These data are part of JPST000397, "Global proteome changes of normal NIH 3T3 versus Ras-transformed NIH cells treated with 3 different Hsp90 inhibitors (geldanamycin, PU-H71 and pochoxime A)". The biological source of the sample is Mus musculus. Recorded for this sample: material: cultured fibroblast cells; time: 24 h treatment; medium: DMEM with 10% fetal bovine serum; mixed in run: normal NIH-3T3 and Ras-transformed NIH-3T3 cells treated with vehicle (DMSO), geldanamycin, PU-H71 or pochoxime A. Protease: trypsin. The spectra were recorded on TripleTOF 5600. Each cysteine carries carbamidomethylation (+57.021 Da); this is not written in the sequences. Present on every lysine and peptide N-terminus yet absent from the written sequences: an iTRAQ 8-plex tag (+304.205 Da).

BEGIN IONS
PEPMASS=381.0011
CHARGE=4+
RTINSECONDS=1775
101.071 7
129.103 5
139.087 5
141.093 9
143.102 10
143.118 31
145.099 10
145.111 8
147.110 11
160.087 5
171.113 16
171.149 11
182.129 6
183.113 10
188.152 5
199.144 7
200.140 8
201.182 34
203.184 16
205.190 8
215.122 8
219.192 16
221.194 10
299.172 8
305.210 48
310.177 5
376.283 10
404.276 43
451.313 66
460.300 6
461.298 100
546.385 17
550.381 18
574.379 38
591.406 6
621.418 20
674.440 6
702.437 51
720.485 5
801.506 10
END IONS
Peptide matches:
1. VGLQVVAVK (confidence 0.99)
Monoisotopic mass: 1519.9911 Da | Mass error: -10.4 ppm | Explained intensity: 71% | Cleavages seen: 8 of 8 | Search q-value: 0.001 | Source protein: 60 kDa heat shock protein, mitochondrial (Hspd1, P63038) | Observed mass: 1519.975 Da | Order not shown by the fragments: none
Labelled peaks:
- 101.07: imm(Q)
- 143.12: internal-GL-CO
- 171.11: internal-GL
- 171.15: internal-VV-CO
- 199.14: internal-VV
- 305.21: whole tag
- 376.28: a1
- 404.28: b1
- 451.31: y1
- 461.30: b2
- 546.39: a3
- 550.38: y2
- 574.38: b3
- 621.42: y3
- 674.44: a4
- 702.44: b4
- 720.49: y4
- 801.51: b5